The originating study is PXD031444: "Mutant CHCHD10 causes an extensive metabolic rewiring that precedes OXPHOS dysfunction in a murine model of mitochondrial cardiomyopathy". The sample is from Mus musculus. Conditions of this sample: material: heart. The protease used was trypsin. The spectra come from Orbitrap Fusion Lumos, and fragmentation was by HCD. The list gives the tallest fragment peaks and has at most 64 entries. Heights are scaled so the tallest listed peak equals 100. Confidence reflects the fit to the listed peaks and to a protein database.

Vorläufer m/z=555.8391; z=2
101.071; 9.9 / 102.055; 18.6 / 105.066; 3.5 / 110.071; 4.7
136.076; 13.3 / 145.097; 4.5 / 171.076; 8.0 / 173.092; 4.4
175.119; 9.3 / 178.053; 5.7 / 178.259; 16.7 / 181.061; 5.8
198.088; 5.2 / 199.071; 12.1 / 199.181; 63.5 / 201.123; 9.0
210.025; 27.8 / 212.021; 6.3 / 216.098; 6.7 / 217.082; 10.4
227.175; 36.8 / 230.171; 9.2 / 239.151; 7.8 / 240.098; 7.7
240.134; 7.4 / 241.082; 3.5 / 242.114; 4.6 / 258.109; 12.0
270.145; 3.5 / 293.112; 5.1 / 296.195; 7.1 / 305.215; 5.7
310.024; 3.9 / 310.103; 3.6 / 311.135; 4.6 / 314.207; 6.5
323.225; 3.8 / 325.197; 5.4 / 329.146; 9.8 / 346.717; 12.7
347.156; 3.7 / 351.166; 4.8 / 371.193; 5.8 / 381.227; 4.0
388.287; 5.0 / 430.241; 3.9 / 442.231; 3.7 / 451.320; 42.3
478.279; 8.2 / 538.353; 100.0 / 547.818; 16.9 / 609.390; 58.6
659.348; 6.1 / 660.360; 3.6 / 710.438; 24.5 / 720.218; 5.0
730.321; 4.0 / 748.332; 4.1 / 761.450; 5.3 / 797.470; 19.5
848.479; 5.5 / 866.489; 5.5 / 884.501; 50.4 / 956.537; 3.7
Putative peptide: ILSSTASK[TMTpro]
Est. probability: 99%
Modified residues: a TMTpro tag on K8
Calculated monoisotopic mass: 1109.6617 Da
Mass error: +1.8 ppm
Cleavages seen: 6 of 7
Protein: Alpha-internexin (Ina, P46660)
Location: 431-438
Taxon: Mus musculus
Matched peaks: {"538.353": "y2", "199.181": "a2", "609.390": "y3", "884.501": "y6", "451.320": "y1", "227.175": "b2", "710.438": "y4", "797.470": "y5", "346.717": "y4-18(2+)", "201.123": "int. LS", "296.195": "b3-18", "314.207": "b3", "305.215": "tag ion", "866.489": "y6-18", "145.097": "int. TA-28", "173.092": "int. TA", "347.156": "int. SSTA", "660.360": "b7"}